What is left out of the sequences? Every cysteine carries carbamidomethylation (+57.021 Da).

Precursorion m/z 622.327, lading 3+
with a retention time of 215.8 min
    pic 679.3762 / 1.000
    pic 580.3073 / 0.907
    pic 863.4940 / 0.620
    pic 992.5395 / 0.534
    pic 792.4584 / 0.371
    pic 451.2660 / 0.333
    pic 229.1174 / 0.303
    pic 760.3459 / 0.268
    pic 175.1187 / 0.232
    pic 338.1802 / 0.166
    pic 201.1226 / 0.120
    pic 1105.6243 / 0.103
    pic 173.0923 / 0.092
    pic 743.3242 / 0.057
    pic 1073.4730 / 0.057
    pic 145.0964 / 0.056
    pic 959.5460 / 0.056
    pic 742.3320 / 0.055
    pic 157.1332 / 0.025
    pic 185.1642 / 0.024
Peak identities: 175.1187 y1+ +R, 338.1802 y2+ +Y, 451.2660 y3+ +I, 580.3073 y4+ +E, 679.3762 y5+ +V, 792.4584 y6+ +L, 863.4940 y7+ +A, 992.5395 y8+ +E, 1105.6243 y9+ +L, 229.1174 b2+ +ID, 760.3459 b7+, 742.3320 b7-H2O+, 743.3242 b7-NH3+, 201.1226 a2+
Peptide matches:
#1 IDTTSNQLEALVEIYR (very strong, 99%)
Share of listed intensity explained: 94%
Backbone bonds with an ion: 10 of 15
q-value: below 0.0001
Protein: DNA-directed RNA polymerase subunit beta (rpoB, Q88QP2)
Protein positions: 358-373
Species: Pseudomonas putida
Measured neutral mass: 1863.959 Da

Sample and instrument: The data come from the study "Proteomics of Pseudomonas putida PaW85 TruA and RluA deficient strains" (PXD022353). Source organism: Pseudomonas putida KT2440. Recorded for this sample: strain: PaW85 (KT2440 isogenic); material: whole cells; genotype: truA deletion; medium: M9 glucose + casamino acids; time: mid-log phase. Digestion enzyme: trypsin. MS used: LTQ Orbitrap XL.